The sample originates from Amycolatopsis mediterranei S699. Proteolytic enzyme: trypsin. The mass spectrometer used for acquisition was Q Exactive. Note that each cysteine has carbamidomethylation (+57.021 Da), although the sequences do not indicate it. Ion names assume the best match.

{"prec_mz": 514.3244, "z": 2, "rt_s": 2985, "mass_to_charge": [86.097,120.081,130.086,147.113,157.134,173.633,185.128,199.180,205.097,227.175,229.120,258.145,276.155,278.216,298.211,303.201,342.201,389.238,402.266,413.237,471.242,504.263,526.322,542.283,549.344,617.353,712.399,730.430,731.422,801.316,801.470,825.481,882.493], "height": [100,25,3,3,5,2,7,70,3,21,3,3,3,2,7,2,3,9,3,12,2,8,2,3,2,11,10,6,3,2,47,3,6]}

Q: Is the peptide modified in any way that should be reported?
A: No, nothing to report.

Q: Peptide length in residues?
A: Length: 9 residues.

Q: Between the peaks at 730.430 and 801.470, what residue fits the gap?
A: Gap 71.040: alanine (A), residue mass 71.037.

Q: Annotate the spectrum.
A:
147.113 y1
276.155 y2
389.238 y3
504.263 y4
617.353 y5
730.430 y6
801.470 y7
227.175 b2
298.211 b3
130.086 y1-NH3
258.145 y2-H2O
199.180 a2
157.134 int IA-CO
185.128 int IA
229.120 int LD
342.201 int LLD
413.237 int ALLD
471.242 int LDLE
86.097 imm(L/I)

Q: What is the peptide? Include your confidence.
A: LIALLDLEK (prob. 99%)

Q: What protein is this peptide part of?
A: Acyl-CoA thioesterase 2 (RAM_12560, A0A9R0NUU2), residues 22 to 30.

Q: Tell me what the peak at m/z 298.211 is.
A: m/z 298.211 is identified as b3, representing the first 3 residues (LIA), charge 1+.